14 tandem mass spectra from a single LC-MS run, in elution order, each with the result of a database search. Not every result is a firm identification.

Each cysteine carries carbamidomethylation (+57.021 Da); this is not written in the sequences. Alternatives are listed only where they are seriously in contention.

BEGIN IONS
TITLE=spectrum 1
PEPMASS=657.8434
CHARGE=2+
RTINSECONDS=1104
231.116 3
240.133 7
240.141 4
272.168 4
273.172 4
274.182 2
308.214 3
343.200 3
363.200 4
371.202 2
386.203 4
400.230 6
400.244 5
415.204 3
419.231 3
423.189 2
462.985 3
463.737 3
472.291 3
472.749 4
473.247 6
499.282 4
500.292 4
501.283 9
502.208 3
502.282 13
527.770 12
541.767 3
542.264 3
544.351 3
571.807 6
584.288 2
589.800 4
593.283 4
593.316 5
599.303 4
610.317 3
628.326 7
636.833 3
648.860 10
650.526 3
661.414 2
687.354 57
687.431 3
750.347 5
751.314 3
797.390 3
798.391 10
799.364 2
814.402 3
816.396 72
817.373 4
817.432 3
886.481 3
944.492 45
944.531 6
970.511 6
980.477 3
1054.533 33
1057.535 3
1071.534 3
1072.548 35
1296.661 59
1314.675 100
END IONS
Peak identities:
prec	1314.68
y6	816.40
y5	687.35
y7	944.49
y8	1072.55
y8-H2O	1054.53
y8-H2O^2	527.77
y6-H2O	798.39
y4	501.28
b5	628.33
y3	400.23
y9^2	593.32
y7^2	472.75
internal QKE	386.20
b4	499.28
y2	272.17
b5-H2O	610.32
b6	814.40
b6-NH3	797.39
y7-H2O^2	463.74
a3	343.20
y6-NH3	799.36
Rank 1: ELQKEWTQPR
Certainty: firm
Other possibilities: -
Backbone bonds with an ion: 8 of 9; Measured neutral mass: 1313.672 Da

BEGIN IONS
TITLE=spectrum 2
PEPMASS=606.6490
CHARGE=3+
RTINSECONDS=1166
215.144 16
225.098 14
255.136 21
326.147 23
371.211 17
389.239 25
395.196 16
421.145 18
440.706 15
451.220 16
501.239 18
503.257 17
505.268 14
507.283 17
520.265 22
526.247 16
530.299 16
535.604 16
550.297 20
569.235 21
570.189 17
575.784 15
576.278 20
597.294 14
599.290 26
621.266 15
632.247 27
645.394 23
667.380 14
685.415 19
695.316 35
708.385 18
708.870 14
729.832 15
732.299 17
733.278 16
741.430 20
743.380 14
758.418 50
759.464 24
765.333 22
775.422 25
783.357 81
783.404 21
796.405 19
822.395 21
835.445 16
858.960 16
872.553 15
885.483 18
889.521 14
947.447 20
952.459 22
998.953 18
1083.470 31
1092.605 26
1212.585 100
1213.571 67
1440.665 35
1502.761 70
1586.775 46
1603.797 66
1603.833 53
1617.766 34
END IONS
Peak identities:
b8	783.36
y13	1502.76
y14	1603.80
y14-NH3	1586.78
y9	1092.61
y3	389.24
internal TSH	326.15
y5	645.39
y6-H2O	741.43
y6-H2O^2	371.21
y15^2	858.96
y13-NH3^2	743.38
Rank 1: TITSHDAGYINKQLEK
Certainty: tentative
Other possibilities: -
Measured neutral mass: 1816.925 Da

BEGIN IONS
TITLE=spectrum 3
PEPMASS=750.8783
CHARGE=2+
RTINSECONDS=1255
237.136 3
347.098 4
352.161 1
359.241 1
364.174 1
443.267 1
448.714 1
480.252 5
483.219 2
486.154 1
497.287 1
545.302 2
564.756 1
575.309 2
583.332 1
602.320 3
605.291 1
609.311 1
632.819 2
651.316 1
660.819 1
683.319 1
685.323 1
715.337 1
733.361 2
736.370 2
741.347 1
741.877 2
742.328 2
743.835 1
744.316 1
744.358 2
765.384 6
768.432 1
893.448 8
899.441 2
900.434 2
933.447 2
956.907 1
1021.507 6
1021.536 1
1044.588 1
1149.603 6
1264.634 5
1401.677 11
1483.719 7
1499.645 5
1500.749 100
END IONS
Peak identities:
prec	1500.75
y12	1401.68
y8	893.45
y9	1021.51
y10	1149.60
y7	765.38
b4	480.25
y11	1264.63
b2	237.14
y6	602.32
b6	736.37
y11^2	632.82
y5	545.30
prec-H2O^2	741.88
y10^2	575.31
b7	899.44
y3	359.24
b3	352.16
Rank 1: VHDKQQYGEGLAR
Certainty: firm
Other possibilities: -
Backbone bonds with an ion: 9 of 12; Measured neutral mass: 1499.742 Da

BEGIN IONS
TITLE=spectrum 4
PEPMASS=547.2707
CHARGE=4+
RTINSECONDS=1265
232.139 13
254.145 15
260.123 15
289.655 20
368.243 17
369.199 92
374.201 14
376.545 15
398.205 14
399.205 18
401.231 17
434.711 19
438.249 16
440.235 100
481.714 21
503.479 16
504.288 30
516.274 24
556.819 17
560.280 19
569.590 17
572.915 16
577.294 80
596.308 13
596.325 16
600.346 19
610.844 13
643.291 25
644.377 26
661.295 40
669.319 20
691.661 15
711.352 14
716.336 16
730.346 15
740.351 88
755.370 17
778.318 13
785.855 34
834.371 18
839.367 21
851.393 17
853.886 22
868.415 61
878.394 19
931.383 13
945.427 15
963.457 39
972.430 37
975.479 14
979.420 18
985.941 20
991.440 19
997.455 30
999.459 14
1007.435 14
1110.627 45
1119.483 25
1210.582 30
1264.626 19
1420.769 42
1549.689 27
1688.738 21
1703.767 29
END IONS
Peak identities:
y4	440.24
y3	369.20
y6	740.35
y5	577.29
y7	868.42
y8	997.46
y14^2	853.89
y14-H2O	1688.74
y7^2	434.71
y7-NH3	851.39
y14^3	569.59
y18^3	691.66
b9	975.48
y2	232.14
Rank 1: LLT[Dehydrated]GIHNEDTIEQYHAHGR
Certainty: tentative
Other possibilities: LLTGIHNE[Dehydrated]DTIEQYHAHGR (speculative); LLTGIHNED[Dehydrated]TIEQYHAHGR (speculative); LLTGIHNEDT[Dehydrated]IEQYHAHGR (speculative)
Positional isomers that this scan does not fully resolve.
Measured neutral mass: 2185.054 Da

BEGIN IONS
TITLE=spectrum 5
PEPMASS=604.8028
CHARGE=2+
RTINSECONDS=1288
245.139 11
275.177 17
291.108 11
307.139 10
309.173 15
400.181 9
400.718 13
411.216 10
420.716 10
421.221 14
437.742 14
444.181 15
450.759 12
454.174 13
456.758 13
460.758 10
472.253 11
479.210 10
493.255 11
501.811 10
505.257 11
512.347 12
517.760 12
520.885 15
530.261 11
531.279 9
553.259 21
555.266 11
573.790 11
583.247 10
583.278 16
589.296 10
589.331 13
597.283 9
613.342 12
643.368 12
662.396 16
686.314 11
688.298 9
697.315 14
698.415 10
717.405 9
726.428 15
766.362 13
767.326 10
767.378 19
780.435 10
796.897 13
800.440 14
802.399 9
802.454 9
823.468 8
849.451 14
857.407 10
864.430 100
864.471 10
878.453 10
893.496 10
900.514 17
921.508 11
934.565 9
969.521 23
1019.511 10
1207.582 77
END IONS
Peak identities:
y7	864.43
y6	767.38
y3	454.17
y2	307.14
Rank 1: TDKPSLLM[Oxidation]CK
Certainty: tentative
Other possibilities: -
Measured neutral mass: 1207.591 Da

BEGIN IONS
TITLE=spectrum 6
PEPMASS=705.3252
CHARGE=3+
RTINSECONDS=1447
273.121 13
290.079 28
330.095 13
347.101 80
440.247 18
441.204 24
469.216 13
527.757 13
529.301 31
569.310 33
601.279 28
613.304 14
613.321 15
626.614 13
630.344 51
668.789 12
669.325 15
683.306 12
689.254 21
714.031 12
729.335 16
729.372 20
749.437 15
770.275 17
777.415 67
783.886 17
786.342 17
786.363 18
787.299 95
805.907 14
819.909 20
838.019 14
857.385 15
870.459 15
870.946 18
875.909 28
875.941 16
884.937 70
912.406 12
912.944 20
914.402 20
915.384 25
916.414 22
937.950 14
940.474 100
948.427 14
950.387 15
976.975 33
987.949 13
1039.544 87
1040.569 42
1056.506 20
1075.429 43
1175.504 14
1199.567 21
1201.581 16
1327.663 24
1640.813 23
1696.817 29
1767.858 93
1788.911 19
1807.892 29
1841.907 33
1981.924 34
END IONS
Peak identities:
b8	940.47
y8	787.30
b16	1767.86
b9	1039.54
y3	347.10
b7	777.42
b6	630.34
y10	1075.43
b5	529.30
b15	1696.82
b16-NH3^2	875.91
y2	290.08
y9	915.38
internal PSQGA	441.20
b11	1327.66
b10	1199.57
b17^2	912.94
y8-NH3	770.28
b6-NH3	613.32
Rank 1: TGIKETFYVCKPSQGAGQ[Ammonia-loss]C
Certainty: fair
Other possibilities: TGIKETFYVCKPSQ[Ammonia-loss]GAGQC (speculative)
Positional isomers that this scan does not fully resolve.
Measured neutral mass: 2112.954 Da

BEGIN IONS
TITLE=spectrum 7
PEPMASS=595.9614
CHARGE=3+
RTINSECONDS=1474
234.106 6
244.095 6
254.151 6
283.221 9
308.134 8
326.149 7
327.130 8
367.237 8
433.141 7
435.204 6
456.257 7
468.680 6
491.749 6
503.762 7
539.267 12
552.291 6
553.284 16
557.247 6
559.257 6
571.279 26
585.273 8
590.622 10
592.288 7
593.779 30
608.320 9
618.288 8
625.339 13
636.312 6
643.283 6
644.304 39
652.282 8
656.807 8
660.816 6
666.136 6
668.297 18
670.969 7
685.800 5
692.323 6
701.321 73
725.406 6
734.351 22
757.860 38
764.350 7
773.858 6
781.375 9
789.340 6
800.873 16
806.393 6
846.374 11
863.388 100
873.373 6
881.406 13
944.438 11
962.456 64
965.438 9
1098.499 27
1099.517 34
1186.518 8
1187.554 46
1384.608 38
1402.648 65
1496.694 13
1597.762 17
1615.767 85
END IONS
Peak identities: none
Rank 1: unassigned
Measured neutral mass: 1784.862 Da

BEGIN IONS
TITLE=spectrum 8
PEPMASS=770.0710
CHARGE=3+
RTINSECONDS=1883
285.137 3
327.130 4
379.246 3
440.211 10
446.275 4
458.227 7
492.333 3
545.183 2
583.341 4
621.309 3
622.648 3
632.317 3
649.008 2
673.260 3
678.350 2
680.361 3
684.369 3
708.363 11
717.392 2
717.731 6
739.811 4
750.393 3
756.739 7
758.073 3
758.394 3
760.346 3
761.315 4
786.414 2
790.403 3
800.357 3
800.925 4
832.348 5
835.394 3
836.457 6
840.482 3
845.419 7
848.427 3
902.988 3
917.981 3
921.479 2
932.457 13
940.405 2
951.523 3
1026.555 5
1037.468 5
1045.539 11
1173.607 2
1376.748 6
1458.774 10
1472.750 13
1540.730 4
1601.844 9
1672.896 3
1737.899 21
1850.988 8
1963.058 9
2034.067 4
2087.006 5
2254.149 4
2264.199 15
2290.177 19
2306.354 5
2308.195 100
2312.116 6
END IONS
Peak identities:
prec	2308.20
y15	1737.90
y13	1472.75
y8	932.46
y9	1045.54
b6	708.36
b4-H2O	440.21
y16	1850.99
b4	458.23
y7	845.42
b7	836.46
y19^3 iso1	717.73
b12	1376.75
y18-NH3	2034.07
y14^2	800.93
b3-H2O	327.13
y5	583.34
y4	446.28
internal LHK	379.25
y18^3	684.37
b12-NH3^2	680.36
y19^3	717.39
y10	1173.61
Rank 1: [Carbamyl]-DVSLLHKPTTQISDFHVATR
Certainty: fair
Other possibilities: -
Measured neutral mass: 2307.191 Da

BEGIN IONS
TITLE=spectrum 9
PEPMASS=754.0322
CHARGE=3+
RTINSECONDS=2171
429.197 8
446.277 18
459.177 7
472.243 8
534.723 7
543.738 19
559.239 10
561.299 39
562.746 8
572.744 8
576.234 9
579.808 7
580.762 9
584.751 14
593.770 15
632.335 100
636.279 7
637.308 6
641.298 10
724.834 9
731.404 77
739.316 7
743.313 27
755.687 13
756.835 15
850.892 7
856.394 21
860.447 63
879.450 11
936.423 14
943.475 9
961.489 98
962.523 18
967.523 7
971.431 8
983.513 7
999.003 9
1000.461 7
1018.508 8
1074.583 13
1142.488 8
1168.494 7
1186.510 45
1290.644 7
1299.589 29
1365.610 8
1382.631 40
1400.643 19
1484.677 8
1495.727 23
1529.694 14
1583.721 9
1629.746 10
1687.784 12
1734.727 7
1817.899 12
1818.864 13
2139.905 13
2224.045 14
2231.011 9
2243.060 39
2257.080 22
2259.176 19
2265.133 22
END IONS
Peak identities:
y6	632.34
y9	961.49
y7	731.40
y8	860.45
b11	1186.51
b13-H2O	1382.63
y5	561.30
b12	1299.59
b7	743.31
b8	856.39
b13	1400.64
y4	446.28
b11^2	593.77
b14-NH3^2	756.84
b18^2	936.42
b14	1529.69
b11-H2O^2	584.75
y10	1074.58
y17	1817.90
b12-H2O^2	641.30
y9-H2O	943.48
y9-H2O^2	472.24
b11-H2O	1168.49
y12	1290.64
b10-NH3^2	534.72
y11-NH3^2	579.81
y12-NH3^2	637.31
Rank 1: FAHSN[Deamidated]GQLNDTLTEVADGTLR
Certainty: good
Other possibilities: -
Backbone bonds with an ion: 12 of 20; Measured neutral mass: 2259.075 Da

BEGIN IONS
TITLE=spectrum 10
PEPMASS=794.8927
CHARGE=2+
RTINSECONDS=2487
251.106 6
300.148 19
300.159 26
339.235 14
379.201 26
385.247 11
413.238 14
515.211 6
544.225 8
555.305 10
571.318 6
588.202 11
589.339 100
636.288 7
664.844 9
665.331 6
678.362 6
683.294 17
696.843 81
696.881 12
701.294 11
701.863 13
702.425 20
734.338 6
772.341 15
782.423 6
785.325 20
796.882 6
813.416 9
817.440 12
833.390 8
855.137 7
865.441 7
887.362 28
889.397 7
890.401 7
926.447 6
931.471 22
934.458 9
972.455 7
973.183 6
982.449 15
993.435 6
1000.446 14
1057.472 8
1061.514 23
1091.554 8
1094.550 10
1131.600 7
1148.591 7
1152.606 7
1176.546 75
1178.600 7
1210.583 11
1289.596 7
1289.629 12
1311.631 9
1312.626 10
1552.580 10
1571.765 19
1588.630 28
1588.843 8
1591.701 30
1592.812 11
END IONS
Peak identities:
y5	589.34
y10	1176.55
b8	887.36
b3	300.16
y3	379.20
y9	1061.51
y6	702.43
b7	772.34
b4	413.24
b9	1000.45
y12^2	701.86
y11	1289.63
y7	817.44
b11	1210.58
a4	385.25
a9	972.46
y2	251.11
Rank 1: GEIIDEDDLPIKMT
Certainty: firm
Other possibilities: -
Backbone bonds with an ion: 9 of 13; Measured neutral mass: 1587.771 Da

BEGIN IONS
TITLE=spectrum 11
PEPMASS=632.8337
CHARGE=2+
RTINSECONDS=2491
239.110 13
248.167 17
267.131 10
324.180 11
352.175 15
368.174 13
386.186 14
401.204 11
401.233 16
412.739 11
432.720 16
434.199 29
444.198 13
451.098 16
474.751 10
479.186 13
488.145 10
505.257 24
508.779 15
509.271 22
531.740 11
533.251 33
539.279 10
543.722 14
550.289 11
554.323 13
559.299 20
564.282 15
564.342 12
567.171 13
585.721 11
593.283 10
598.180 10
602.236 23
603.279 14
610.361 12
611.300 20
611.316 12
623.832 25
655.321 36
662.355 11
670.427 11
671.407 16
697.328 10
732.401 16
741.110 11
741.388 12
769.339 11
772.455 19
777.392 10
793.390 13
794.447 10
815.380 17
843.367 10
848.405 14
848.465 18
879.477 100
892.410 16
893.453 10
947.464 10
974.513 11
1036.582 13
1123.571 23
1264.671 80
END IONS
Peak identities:
y7	879.48
b4	533.25
prec-H2O^2	623.83
a4	505.26
y9^2	559.30
y6	732.40
y8^2	508.78
b3	386.19
b3-H2O	368.17
y9-H2O^2	550.29
Rank 1: FTHFLEELTK
Certainty: tentative
Other possibilities: -
Measured neutral mass: 1263.653 Da

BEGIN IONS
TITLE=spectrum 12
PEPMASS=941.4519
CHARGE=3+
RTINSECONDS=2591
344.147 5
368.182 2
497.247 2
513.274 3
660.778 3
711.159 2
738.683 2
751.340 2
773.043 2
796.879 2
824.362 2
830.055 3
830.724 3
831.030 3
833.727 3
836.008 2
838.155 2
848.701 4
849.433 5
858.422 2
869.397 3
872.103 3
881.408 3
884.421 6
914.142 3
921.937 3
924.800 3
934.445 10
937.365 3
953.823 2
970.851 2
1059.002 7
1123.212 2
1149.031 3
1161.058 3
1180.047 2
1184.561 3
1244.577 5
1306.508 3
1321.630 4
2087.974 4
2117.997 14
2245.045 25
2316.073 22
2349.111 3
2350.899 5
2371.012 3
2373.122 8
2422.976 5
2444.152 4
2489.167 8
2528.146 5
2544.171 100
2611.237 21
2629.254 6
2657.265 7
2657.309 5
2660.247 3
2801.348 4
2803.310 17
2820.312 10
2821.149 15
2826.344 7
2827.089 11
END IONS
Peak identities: none
Rank 1: unidentified
Measured neutral mass: 2821.334 Da

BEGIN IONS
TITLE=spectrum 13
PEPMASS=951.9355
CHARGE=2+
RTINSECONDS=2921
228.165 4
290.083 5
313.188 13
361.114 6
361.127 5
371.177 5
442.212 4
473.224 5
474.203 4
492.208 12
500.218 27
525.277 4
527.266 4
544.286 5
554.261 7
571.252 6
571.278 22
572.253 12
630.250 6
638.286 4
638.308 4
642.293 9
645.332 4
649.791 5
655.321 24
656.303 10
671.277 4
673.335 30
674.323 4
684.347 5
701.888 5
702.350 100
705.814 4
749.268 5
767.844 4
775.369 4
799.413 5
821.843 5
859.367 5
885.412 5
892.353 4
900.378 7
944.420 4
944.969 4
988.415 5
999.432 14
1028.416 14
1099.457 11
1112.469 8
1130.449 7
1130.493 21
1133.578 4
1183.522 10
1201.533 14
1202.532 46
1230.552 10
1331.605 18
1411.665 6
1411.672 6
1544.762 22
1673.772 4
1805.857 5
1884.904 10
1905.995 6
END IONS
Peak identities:
y6	702.35
b7	673.34
internal PLCE	500.22
b7-H2O	655.32
b11	1130.49
y12	1331.61
b12	1201.53
b3	313.19
y4	492.21
b7-NH3	656.30
b12-H2O	1183.52
y11	1230.55
internal PLCEA	571.25
b14	1411.67
internal PLC	371.18
b9	885.41
internal CE	290.08
y6-H2O	684.35
y4-H2O	474.20
internal APLC	442.21
Rank 1: VNVAGMTPDNMAPLCEAI
Certainty: good
Other possibilities: -
Backbone bonds with an ion: 7 of 17; Measured neutral mass: 1901.856 Da

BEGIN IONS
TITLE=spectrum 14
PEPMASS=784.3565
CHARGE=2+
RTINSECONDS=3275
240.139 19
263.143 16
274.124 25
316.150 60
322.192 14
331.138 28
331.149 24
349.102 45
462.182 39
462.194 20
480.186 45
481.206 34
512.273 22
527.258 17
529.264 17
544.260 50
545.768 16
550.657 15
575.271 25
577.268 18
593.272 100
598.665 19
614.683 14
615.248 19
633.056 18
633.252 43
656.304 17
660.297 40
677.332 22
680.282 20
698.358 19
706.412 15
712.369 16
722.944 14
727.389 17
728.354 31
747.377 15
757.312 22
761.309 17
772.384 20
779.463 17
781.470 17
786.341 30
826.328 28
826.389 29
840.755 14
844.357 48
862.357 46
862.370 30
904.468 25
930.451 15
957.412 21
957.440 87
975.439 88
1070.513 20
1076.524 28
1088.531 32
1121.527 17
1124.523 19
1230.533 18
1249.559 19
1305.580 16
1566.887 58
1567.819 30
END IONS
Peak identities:
y5	593.27
b9	975.44
b9-H2O	957.44
b3	316.15
b8-H2O	844.36
b8	862.36
y4	480.19
b6	633.25
y4-H2O	462.18
b10	1088.53
b10-H2O	1070.51
b6-H2O	615.25
b11-H2O	1230.53
y10	1121.53
b7	761.31
b12	1305.58
y2	263.14
Rank 1: SDLMGEQTILCGML
Certainty: firm
Other possibilities: -
Backbone bonds with an ion: 8 of 13; Measured neutral mass: 1566.698 Da

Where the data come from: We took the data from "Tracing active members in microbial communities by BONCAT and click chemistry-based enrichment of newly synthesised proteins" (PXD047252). Species in the dataset: Saccharomyces cerevisiae and Escherichia coli str. K-12 substr. W3110. Recorded for this sample: extract: newly synthesised protein eluate (amino acid-blocked streptavidin beads). Digestion enzyme: trypsin. MS used: Bruker Daltonics timsTOF series.